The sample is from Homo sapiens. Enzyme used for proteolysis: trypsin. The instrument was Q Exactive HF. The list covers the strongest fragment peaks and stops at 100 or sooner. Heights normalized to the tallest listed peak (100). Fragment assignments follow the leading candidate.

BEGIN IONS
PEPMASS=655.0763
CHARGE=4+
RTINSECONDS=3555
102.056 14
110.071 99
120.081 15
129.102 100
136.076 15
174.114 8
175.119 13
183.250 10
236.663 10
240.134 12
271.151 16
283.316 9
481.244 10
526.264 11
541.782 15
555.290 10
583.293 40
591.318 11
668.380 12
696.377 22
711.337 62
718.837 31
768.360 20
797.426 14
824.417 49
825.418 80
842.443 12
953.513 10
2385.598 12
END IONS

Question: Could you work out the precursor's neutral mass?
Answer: 2616.276 Da, obtained as 4 × (m/z − 1.00728).

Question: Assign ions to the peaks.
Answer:
| m/z | ion |
|---|---|
| 110.07 | imm. H |
| 825.42 | b8 |
| 711.34 | y6 |
| 824.42 | y7 |
| 583.29 | b6 |
| 718.84 | y13²⁺ |
| 696.38 | b7 |
| 768.36 | y14²⁺ |
| 271.15 | b2 |
| 541.78 | b10²⁺ |
| 136.08 | imm. Y |
| 102.06 | imm. E |
| 797.43 | a8 |
| 175.12 | y1 |
| 668.38 | a7 |
| 526.26 | y4 |
| 591.32 | b11²⁺ |
| 953.51 | b9 |
| 481.24 | y8²⁺ |

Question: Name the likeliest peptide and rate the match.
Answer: NRPGSALEKEVESMGAHLNAYSTR
How sure: firm

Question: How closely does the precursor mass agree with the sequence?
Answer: From the calculated m/z, 655.0751, an error of +1.8 ppm follows.

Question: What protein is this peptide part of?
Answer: Cytochrome b-c1 complex subunit 1, mitochondrial (UQCRC1, P31930), residues 103 to 126.

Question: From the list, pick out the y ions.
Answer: y1, y4, y6, y7, y8, y13 and y14.